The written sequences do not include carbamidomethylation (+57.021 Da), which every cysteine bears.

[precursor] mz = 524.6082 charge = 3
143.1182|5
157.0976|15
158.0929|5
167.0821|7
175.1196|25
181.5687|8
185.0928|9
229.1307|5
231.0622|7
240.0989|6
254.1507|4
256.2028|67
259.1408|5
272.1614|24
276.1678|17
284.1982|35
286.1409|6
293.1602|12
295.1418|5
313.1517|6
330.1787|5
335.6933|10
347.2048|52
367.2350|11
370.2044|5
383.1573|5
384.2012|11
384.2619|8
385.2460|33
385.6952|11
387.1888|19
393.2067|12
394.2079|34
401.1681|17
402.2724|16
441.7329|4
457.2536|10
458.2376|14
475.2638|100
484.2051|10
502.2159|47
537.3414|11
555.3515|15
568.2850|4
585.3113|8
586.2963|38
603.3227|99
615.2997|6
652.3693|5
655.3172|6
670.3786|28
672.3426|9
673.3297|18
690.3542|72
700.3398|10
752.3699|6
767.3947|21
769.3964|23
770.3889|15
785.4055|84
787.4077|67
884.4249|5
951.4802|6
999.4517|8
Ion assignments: 175.1196 is y1 +R, 276.1678 is y2 +T, 347.2048 is y3 +A, 475.2638 is y4 +Q, 603.3227 is y5 +Q, 690.3542 is y6 +S, 787.4077 is y7 +P, 394.2079 is y7++, 284.1982 is b2 +K[Acetyl]L, 385.2460 is b3 +T, 555.3515 is b4 +K[Acetyl], 670.3786 is b5 +D, 335.6933 is b5++, 785.4055 is b6 +D, 393.2067 is b6++, 441.7329 is b7++ +P, 158.0929 is y1-NH3, 259.1408 is y2-NH3, 330.1787 is y3-NH3, 457.2536 is y4-H2O, 458.2376 is y4-NH3, 229.1307 is y4-H2O++, 585.3113 is y5-H2O, 586.2963 is y5-NH3, 293.1602 is y5-H2O++, 672.3426 is y6-H2O, 673.3297 is y6-NH3, 769.3964 is y7-H2O, 770.3889 is y7-NH3, 385.6952 is y7-NH3++, 884.4249 is y8-H2O, 999.4517 is y9-H2O, 367.2350 is b3-H2O, 537.3414 is b4-H2O, 652.3693 is b5-H2O, 767.3947 is b6-H2O, 384.2012 is b6-H2O++, 951.4802 is b8-H2O, 143.1182 is a1, 256.2028 is a2, 157.0976 is internal-PS-CO, 167.0821 is internal-PS-H2O, 185.0928 is internal-PS, 231.0622 is internal-DD, 254.1507 is internal-TK[Acetyl]-H2O, 272.1614 is internal-TK[Acetyl], 286.1409 is internal-K[Acetyl]D, 295.1418 is internal-PSQ-H2O, 313.1517 is internal-PSQ, 387.1888 is internal-TK[Acetyl]D, 401.1681 is internal-K[Acetyl]DD, 502.2159 is internal-TK[Acetyl]DD
Likeliest peptide: K[Acetyl]LTK[Acetyl]DDPSQQATR
Probability: 40%
Other contenders: [Acetyl]-KLTK[Acetyl]DDPSQQATR, 30%
Localization is not certain.
Neutral mass: 1570.803 Da

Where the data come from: Species of origin: Saccharomyces cerevisiae. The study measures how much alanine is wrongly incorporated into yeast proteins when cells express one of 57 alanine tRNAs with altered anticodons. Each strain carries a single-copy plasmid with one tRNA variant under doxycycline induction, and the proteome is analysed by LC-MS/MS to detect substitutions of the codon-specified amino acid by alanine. Sample conditions: material: cells; medium: medium lacking leucine and uracil. The proteins were cleaved with trypsin. Setup: Orbitrap Eclipse, HCD.